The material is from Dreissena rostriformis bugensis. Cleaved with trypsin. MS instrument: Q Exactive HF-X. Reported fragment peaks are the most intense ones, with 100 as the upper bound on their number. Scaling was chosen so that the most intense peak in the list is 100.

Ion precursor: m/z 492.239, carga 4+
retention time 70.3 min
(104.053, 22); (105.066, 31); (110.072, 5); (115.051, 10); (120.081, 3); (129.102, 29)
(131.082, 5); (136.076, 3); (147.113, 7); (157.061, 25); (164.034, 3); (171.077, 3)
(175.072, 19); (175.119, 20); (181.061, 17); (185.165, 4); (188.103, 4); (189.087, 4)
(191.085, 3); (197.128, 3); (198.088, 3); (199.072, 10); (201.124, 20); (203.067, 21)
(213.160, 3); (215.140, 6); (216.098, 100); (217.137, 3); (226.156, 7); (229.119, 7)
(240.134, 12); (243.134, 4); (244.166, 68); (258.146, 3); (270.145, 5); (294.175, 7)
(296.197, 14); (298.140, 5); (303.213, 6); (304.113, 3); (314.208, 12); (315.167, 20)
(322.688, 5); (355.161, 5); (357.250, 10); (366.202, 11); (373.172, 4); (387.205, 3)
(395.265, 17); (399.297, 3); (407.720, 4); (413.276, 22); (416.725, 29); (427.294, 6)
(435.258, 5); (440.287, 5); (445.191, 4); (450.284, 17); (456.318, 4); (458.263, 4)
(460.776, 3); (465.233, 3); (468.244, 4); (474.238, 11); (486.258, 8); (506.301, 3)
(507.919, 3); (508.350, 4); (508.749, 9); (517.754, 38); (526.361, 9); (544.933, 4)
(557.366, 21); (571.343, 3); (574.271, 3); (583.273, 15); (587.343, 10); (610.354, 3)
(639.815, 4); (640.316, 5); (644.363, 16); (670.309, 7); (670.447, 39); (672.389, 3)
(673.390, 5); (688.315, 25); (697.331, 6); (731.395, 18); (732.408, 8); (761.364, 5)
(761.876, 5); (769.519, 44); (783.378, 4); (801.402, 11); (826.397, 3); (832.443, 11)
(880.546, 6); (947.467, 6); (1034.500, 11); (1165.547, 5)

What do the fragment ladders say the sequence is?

Precursor record: m/z 492.239 | charge 4+ | neutral mass 1964.927 Da.

We read the y series from the C-terminus, starting from water plus a proton (19.018):
y1 175.119: +156.101 = R
y2 303.213: +128.094 = K
y3 450.284: +147.071 = F
y4 587.343: +137.059 = H
y5 644.363: +57.020 = G
y6 731.395: +87.032 = S
y7 832.443: +101.048 = T
y8 947.467: +115.024 = D
y9 1034.500: +87.033 = S
y10 1165.547: +131.047 = M
Gap from the last y ion to MH+: 800.39 = unidentified residues

The b series goes from the N-terminus, and its starting value is a proton (1.007):
b2 203.067: +202.060 = a gap that fits A + M, or D + S (order open)
b4 445.191: +242.124 = a gap that fits E + L/I, or K + N (order open)
b6 688.315: +243.124 = a gap that fits D + K, or R + S (order open)
b7 801.402: +113.087 = L/I

These steps get as far as [202.060 Da][242.124 Da][243.124 Da]LMSDTSGHFKR, leaving the gaps open. L stands for leucine or isoleucine, which have the same mass.

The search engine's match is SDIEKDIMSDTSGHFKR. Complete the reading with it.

202.060 Da is SD, whose residues add up to 202.059.
242.124 Da is IE, whose residues add up to 242.127.
243.124 Da is KD, whose residues add up to 243.122.
Whole peptide: calculated 1964.926 Da, measured 1964.927.

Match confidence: confident
Fragment assignments:
* 104.053 = imm M
* 110.072 = imm H
* 120.081 = imm F
* 175.072 = a2
* 175.119 = y1
* 203.067 = b2
* 294.175 = y4²⁺
* 298.140 = b3-H2O
* 303.213 = y2
* 304.113 = int(SDT)
* 322.688 = y5²⁺
* 355.161 = int(EKD-H2O)
* 366.202 = y6²⁺
* 373.172 = int(EKD)
* 407.720 = y7-H2O²⁺
* 416.725 = y7²⁺
* 445.191 = b4
* 450.284 = y3
* 465.233 = y8-H2O²⁺
* 474.238 = y8²⁺
* 486.258 = int(DIEK)
* 507.919 = y13³⁺
* 508.749 = y9-H2O²⁺
* 517.754 = y9²⁺
* 574.271 = y10-H2O²⁺
* 583.273 = y10²⁺
* 587.343 = y4
* 639.815 = y11²⁺
* 640.316 = y11²⁺ isotope
* 644.363 = y5
* 670.309 = b6-H2O
* 688.315 = b6
* 697.331 = y12²⁺
* 731.395 = y6
* 783.378 = b7-H2O
* 801.402 = b7
* 832.443 = y7
* 947.467 = y8
* 1034.500 = y9
* 1165.547 = y10